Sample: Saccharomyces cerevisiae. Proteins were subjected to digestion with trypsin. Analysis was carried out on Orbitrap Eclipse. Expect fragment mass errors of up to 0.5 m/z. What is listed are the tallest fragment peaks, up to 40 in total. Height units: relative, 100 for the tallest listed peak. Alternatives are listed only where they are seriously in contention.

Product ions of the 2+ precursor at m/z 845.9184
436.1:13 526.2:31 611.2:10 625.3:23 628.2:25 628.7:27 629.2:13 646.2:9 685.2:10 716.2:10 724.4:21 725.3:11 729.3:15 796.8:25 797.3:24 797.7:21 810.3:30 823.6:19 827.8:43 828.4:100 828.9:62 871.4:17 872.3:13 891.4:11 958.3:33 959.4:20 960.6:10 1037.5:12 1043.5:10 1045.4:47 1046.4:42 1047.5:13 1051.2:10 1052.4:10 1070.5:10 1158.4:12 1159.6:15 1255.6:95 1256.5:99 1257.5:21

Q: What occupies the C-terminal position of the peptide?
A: Lysine, K.

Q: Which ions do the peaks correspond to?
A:
- 526.2: y4
- 625.3: y5 +V
- 724.4: y6 +V
- 871.4: y7 +F
- 958.3: y8 +S
- 1045.4: y9 +S
- 1158.4: y10 +I
- 1255.6: y11 +P
- 628.7: y11^2+
- 685.2: y12^2+ +N
- 729.3: y13^2+ +S
- 436.1: b4
- 646.2: b6 +PI
- 628.2: b6-H2O
- 716.2: b7-NH3
- 725.3: y6 13C
- 959.4: y8 13C

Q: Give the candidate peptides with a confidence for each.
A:
1. FSSNPISSFVVDTYK - secure

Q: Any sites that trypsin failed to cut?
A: Missed cleavages: none.

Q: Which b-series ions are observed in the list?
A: b4 and b6.

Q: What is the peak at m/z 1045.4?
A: The ion observed at m/z 1045.4 is y9. It represents the last 9 residues (SSFVVDTYK), charge 1+.